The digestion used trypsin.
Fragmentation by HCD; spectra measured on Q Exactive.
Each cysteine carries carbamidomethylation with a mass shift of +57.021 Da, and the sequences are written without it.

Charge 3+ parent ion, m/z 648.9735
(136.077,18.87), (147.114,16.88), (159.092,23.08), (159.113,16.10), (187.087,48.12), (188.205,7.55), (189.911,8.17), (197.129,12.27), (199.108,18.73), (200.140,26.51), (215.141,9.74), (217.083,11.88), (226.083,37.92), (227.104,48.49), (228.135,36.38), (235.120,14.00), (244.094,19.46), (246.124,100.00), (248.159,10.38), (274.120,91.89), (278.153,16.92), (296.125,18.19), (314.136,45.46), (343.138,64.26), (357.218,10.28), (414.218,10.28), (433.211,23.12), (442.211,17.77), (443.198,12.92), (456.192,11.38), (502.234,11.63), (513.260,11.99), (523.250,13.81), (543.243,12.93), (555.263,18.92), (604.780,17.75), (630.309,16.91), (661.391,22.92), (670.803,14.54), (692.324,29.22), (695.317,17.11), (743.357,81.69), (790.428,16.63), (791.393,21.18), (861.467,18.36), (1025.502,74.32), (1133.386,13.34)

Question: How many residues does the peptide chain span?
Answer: Number of residues: 16.

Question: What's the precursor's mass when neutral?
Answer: The value is 1943.899 Da, the product of (m/z − 1.00728) and 3.

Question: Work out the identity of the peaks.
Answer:
y1 +K	147.11
y2 +M	278.15
y4 +NY	555.26
y5 +H	692.32
y6 +V	791.39
y8 +PH	1025.50
y8(2+)	513.26
y10(2+) +SF	630.31
y12(2+) +PE	743.36
b2 +SW	274.12
b3-H2O	343.14
b4-H2O	442.21
a2	246.12
internal VP	197.13
internal PE-CO	199.11
internal ES	217.08
internal PE	227.10
internal PH	235.12
internal PES-H2O	296.13
internal PES	314.14
internal PESFPH	695.32
immonium Y	136.08
immonium W	159.09

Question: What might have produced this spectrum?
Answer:
1. SWSVPESFPHVHNYMK	99%